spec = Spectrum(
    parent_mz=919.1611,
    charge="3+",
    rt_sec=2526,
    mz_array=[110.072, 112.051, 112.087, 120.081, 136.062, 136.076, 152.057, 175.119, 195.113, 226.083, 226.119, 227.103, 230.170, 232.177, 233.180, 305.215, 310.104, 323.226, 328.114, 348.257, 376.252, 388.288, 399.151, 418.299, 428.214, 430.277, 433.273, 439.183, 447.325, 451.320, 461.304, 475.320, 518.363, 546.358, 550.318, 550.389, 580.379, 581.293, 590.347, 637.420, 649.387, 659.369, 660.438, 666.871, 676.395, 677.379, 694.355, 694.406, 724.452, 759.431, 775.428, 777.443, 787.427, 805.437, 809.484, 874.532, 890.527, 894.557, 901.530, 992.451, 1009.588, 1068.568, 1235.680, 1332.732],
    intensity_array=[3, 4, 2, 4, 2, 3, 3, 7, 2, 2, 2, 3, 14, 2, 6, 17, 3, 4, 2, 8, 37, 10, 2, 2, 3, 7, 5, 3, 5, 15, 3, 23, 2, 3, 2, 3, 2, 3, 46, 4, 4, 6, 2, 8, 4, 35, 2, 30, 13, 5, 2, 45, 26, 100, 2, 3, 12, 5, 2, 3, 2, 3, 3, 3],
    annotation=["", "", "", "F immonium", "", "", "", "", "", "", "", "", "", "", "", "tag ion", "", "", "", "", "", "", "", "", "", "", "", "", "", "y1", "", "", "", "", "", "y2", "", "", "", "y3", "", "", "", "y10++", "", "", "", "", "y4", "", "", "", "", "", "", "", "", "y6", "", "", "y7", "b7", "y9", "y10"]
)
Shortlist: {"TGSNEFK[TMTpro]LNQPPEDGISSVK[TMTpro]": "90%"}
Modified residues: a TMTpro tag on K7 and a TMTpro tag on K20; Molecular formula: C108[13C]14H197N27[15N]4O40; Monoisotopic mass: 2754.4685 Da; Mass error: -2.6 ppm; Matched intensity: 13%; Bonds covered: 9 of 19; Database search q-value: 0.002; Protein: Mitotic checkpoint protein BUB3 (BUB3, O43684); Location: 2-21; Residues whose order the peaks leave open: T1-K7, L8-Q10, P12-E13, G15-I16

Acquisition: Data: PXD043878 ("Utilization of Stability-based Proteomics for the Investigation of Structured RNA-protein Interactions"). The analysed material came from Homo sapiens. Experimental condition: strain: LNCaP; material: nuclear lysate. Proteolysis was carried out with trypsin. Tandem mass spectra were obtained on Orbitrap Exploris 480 by means of HCD fragmentation.